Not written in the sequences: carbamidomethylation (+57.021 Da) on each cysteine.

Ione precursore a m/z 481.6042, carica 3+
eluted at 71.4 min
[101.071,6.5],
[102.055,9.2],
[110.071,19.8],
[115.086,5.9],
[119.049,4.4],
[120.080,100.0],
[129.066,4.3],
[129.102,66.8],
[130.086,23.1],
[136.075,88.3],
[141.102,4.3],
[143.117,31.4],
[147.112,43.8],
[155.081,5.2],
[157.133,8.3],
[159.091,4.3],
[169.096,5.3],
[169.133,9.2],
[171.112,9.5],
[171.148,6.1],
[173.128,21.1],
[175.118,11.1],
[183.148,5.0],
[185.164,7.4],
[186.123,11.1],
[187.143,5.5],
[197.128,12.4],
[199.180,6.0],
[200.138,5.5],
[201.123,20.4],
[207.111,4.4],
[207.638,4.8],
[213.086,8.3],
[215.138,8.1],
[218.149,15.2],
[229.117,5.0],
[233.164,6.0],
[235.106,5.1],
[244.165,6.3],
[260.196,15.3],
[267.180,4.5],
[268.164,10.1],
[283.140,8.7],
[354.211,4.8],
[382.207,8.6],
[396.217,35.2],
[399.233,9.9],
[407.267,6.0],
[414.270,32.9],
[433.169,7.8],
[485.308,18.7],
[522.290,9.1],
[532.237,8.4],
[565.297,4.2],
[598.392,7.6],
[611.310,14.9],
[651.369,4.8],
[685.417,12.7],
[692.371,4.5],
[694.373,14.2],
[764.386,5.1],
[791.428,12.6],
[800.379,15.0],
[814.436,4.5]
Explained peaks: y_1 +K = 147.112, y_2 +A = 218.149, y_4 +PV = 414.270, y_4^2 = 207.638, y_5 +A = 485.308, y_6 +L = 598.392, y_7 +S = 685.417, b_2 +GK = 186.123, b_4 +VN = 399.233, b_6 +PD = 611.310, y_1-18 = 129.102, y_1-17 = 130.086, y_2-18 = 200.138, y_2-17 = 201.123, b_2-17 = 169.096, b_3-18 = 267.180, b_3-17 = 268.164, b_4-17 = 382.207, imm. F = 120.080
Proposed peptide: GKVNPDFSLAPVAK
Assignment confidence: high, 99%
Modified residues: none | Elemental formula: C66H107N17O19 | Calculated mass: 1441.7929 Da | Intensity explained: 46% | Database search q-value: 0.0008 | Residues the ladder does not order: G1-K2, V3-N4, P5-D6, P11-V12

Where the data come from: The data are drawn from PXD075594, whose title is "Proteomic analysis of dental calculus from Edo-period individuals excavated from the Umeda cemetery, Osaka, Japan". Experimental condition: organism: Homo sapiens; material: dental calculus (archaeological). For digestion, trypsin was used. Instrument: Q Exactive Plus, HCD.